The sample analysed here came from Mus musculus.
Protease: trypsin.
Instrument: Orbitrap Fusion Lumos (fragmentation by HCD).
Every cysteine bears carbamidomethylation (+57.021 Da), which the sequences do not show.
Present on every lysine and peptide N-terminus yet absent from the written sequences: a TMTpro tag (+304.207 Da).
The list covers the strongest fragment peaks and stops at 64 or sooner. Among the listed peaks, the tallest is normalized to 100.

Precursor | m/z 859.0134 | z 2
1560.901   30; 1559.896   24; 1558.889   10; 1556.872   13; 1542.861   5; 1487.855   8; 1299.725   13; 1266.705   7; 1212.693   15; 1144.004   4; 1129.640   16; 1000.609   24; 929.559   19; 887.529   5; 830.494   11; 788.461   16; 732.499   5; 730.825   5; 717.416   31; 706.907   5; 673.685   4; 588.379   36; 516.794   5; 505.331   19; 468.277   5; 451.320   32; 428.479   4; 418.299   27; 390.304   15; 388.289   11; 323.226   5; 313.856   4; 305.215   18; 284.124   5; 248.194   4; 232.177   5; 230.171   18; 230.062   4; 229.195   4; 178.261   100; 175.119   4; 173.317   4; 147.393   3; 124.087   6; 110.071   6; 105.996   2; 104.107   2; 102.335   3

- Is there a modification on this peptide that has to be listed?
  No modifications to list.

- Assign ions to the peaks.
  451.320 (y1); 588.379 (y2); 788.461 (y4); 887.529 (y5); 1212.693 (y8); 1299.725 (y9); 418.299 (b1); 505.331 (b2); 717.416 (b4); 830.494 (b5); 929.559 (b6); 1000.609 (b7); 1129.640 (b8); 1266.705 (b9); 390.304 (a1); 110.071 (Imm-H); 305.215 (tag ion)

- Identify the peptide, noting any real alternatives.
  - LSPDIVAEHK (99%)

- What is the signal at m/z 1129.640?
  The identity of the m/z 1129.640 peak is b8: the first 8 residues (LSPDIVAE), charge 1+.

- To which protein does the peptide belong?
  NAD(P)H dehydrogenase [quinone] 1 (Nqo1, Q64669), residues 81 to 90.

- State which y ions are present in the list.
  y1, y2, y4, y5, y8 and y9.

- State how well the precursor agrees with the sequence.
  By calculation the m/z is 859.0106, which means an error of +3.2 ppm.